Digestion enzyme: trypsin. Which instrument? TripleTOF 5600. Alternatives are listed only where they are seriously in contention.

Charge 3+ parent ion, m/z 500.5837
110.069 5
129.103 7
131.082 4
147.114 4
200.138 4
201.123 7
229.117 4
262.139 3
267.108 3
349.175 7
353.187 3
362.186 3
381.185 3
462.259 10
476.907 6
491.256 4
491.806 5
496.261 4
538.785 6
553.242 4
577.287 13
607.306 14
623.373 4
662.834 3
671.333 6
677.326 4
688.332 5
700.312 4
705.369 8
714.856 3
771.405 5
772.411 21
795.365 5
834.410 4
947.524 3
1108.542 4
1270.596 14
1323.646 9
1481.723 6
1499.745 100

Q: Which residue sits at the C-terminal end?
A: It is lysine (K).

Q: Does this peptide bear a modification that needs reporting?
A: No, nothing to report.

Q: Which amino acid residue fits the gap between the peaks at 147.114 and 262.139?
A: A difference of 115.025 is observed; it matches aspartate (D), residue mass 115.027.

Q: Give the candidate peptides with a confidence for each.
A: ASQHELEKDLSDK - 99%

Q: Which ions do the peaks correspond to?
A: 110.069 imm(H) | 129.103 y1-H2O | 131.082 a2 | 147.114 y1 | 262.139 y2 | 349.175 y3 | 353.187 y6++ | 462.259 y4 | 476.907 y12+++ | 538.785 y9++ | 553.242 b5 | 577.287 y5 | 607.306 y10++ | 662.834 y11-NH3++ | 671.333 y11++ | 677.326 b12++ | 705.369 y6 | 714.856 y12++ | 795.365 b7 | 834.410 y7 | 947.524 y8 | 1323.646 y11-H2O | 1499.745 precursor